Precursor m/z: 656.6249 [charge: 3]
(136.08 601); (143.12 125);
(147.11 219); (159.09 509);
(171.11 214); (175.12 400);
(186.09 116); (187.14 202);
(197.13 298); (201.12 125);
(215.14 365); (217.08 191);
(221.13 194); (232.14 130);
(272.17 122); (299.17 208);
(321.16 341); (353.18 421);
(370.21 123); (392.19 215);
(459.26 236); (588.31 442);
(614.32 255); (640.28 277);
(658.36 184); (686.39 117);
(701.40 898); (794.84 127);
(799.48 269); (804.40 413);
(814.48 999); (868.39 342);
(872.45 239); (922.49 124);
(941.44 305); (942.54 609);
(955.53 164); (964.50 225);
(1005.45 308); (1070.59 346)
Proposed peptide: LGQWEDAYHDLTM[Oxidation]AC[Propionamide]K
Confidence: 0.90
Lower-ranked matches: none close
Mods: oxidation on M13 and propionamide on C15 | Formula: C85H126N22O28S2 | Share of listed intensity explained: 31% | Measured neutral mass: 1966.853 Da | Stretches of unproven order: L1-G2, W4-Y8, D10-L11, T12-M13
Interpreted peaks:
(136.08 601) (Imm-Y); (143.12 125) (a_2);
(147.11 219) (y_1); (159.09 509) (Imm-W);
(171.11 214) (b_2); (175.12 400) (unassigned);
(186.09 116) (unassigned); (187.14 202) (unassigned);
(197.13 298) (unassigned); (201.12 125) (unassigned);
(215.14 365) (unassigned); (217.08 191) (unassigned);
(221.13 194) (unassigned); (232.14 130) (unassigned);
(272.17 122) (unassigned); (299.17 208) (b_3);
(321.16 341) (y_2); (353.18 421) (unassigned);
(370.21 123) (unassigned); (392.19 215) (y_3);
(459.26 236) (unassigned); (588.31 442) (unassigned);
(614.32 255) (unassigned); (640.28 277) (y_5);
(658.36 184) (unassigned); (686.39 117) (unassigned);
(701.40 898) (unassigned); (794.84 127) (unassigned);
(799.48 269) (unassigned); (804.40 413) (unassigned);
(814.48 999) (unassigned); (868.39 342) (y_7);
(872.45 239) (unassigned); (922.49 124) (unassigned);
(941.44 305) (y_8-CH4SO); (942.54 609) (unassigned);
(955.53 164) (unassigned); (964.50 225) (unassigned);
(1005.45 308) (y_8); (1070.59 346) (unassigned)

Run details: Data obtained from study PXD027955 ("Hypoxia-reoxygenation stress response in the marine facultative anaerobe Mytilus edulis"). Origin (species): Mytilus edulis. Sample conditions: material: digestive gland mitochondria; extract: phosphoprotein enrichment; treatment: hypoxia-reoxygenation (10 min anoxia, 15 min reoxygenation). Enzyme used for proteolysis: trypsin. MS used: Q Exactive.